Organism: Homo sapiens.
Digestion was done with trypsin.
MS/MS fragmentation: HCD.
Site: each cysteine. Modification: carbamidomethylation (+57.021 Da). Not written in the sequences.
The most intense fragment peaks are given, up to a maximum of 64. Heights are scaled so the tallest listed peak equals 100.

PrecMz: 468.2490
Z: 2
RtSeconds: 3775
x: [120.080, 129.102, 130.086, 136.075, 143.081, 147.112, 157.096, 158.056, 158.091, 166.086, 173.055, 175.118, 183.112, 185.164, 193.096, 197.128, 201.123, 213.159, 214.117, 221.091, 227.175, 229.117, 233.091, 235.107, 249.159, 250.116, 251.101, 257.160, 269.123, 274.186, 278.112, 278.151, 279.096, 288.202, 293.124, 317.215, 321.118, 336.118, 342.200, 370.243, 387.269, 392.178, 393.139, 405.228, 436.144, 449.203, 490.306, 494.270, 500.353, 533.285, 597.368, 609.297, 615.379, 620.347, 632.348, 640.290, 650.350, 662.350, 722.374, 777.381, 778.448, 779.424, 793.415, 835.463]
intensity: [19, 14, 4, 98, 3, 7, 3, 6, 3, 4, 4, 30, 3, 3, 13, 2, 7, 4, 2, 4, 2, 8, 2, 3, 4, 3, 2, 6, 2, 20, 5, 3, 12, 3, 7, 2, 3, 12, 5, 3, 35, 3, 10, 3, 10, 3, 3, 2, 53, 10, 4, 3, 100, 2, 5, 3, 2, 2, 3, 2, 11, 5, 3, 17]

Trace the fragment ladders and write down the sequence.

The precursor sits at m/z 468.2490 with charge 2+, so the neutral mass is 934.483 Da.

y ladder, starting at 19.018 for water plus a proton, read from the C-terminus:
y1 175.118: +156.100 = R
y2 274.186: +99.068 = V
y3 387.269: +113.083 = L/I
y4 500.353: +113.084 = L/I
y5 615.379: +115.026 = D
y6 778.448: +163.069 = Y
y7 835.463: +57.015 = G
Going from the last y ion to the whole peptide (MH+): 100.03 = G with the terminal +43.01

For the b series, read from the N-terminus and start from a proton (1.007):
b(n) 158.056: +157.049 = a gap that this step does not resolve
b(n) 321.118: +163.062 = Y
b(n) 436.144: +115.026 = D

Matched peptide: [Carbamyl]-GGYDLLVR. Calculated mass: 934.487 Da. The ladders do not distinguish L from I.

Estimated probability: 99%
Matched peaks:
136.075 → imm. Y
158.056 → b2
158.091 → y1-NH3
175.118 → y1
185.164 → int LV-CO
193.096 → int GY-CO
201.123 → int DL-CO
213.159 → int LV
221.091 → int GY
227.175 → int LL
229.117 → int DL
251.101 → int YD-CO
257.160 → y2-NH3
274.186 → y2
279.096 → int YD
293.124 → a3
321.118 → b3
336.118 → int GYD
342.200 → int DLL
370.243 → y3-NH3
387.269 → y3
392.178 → int YDL
436.144 → b4
449.203 → int GYDL
500.353 → y4
597.368 → y5-H2O
615.379 → y5
778.448 → y6
835.463 → y7